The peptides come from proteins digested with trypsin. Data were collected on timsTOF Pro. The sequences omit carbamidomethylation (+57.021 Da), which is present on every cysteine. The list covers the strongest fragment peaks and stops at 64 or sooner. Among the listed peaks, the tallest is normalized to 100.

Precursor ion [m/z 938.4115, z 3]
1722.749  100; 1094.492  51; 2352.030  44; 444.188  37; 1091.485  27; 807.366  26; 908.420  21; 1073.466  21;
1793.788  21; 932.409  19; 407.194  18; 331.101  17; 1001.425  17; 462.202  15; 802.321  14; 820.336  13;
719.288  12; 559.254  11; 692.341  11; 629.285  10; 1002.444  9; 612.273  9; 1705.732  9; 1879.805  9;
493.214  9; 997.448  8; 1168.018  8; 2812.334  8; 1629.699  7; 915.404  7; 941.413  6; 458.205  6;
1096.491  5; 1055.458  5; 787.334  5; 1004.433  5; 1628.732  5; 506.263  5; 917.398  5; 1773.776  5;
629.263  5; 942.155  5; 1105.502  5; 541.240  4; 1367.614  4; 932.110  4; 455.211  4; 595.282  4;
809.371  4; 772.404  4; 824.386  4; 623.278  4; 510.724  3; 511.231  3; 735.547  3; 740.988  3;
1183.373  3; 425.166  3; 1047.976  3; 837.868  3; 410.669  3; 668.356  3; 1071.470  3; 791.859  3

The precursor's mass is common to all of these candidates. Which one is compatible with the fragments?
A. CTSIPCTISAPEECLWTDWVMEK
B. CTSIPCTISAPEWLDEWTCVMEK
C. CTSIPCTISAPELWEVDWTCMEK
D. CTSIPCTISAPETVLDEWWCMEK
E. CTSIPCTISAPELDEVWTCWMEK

Select A (CTSIPCTISAPEECLWTDWVMEK). Counting the matched b and y ions gives 17 for A, 12 for B, 11 for C, 11 for D and 12 for E.

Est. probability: 0.99
Annotation: b3-18 at 331.101; y3 at 407.194; b4-18 at 444.188; internal SIPC at 458.205; b4 at 462.202; y4 at 506.263; b5-18 at 541.240; b5 at 559.254; y9-18(2+) at 595.282; internal PEECL at 629.263; y5 at 692.341; b6 at 719.288; b7-18 at 802.321; y6 at 807.366; b7 at 820.336; y7 at 908.420; b8-18 at 915.404; p-18(3+) at 932.409; y16(2+) at 997.448; b9-18 at 1002.444; y17(2+) at 1047.976; b10-18 at 1073.466; b10 at 1091.485; y8 at 1094.492; y19-17(2+) at 1168.018; y10 at 1367.614; y13-17 at 1705.732; y13 at 1722.749; y14 at 1793.788; y19 at 2352.030